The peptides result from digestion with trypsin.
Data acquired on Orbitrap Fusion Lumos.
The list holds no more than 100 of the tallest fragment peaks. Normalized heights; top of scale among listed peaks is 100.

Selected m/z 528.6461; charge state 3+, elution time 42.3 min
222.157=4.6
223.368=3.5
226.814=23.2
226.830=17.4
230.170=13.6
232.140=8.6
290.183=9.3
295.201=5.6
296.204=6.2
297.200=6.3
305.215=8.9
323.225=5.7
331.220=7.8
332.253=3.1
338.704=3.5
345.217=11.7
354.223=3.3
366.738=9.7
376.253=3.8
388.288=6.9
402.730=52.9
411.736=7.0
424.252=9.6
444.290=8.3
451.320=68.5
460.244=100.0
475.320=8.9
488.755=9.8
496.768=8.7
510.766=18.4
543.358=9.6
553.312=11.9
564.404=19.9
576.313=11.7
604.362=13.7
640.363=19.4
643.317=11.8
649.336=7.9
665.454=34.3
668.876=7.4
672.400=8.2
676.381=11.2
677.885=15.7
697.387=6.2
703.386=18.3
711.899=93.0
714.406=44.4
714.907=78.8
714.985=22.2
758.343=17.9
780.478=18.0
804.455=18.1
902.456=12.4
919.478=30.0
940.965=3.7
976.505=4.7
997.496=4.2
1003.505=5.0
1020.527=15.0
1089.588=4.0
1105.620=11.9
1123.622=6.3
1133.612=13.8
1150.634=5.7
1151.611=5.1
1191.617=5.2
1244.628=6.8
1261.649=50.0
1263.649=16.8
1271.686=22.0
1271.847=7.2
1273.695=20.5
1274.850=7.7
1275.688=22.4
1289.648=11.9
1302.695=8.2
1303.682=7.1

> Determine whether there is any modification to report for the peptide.
Yes, the peptide is modified: a TMTpro tag on the N-terminus and a TMTpro tag on K8.

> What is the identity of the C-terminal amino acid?
Residue: lysine (K).

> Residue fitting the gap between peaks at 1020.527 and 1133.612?
Gap 113.085: leucine or isoleucine (L/I), residue mass 113.084.

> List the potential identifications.
[TMTpro]-RVEDDTIK[TMTpro], probability 99%

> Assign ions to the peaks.
ion	m/z
tag ion	305.215
b3 2+	345.217
b4 2+	402.730
y1	451.320
b5 2+	460.244
b6 2+	510.766
b2-NH3	543.358
y2	564.404
y3	665.454
b3-NH3	672.400
y4	780.478
b4	804.455
b5-NH3	902.456
b5	919.478
b6-NH3	1003.505
b6	1020.527
a7	1105.620
y7	1123.622
b7	1133.612

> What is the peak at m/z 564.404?
You are looking at y2 at m/z 564.404, which corresponds to the last 2 residues (IK), charge 1+.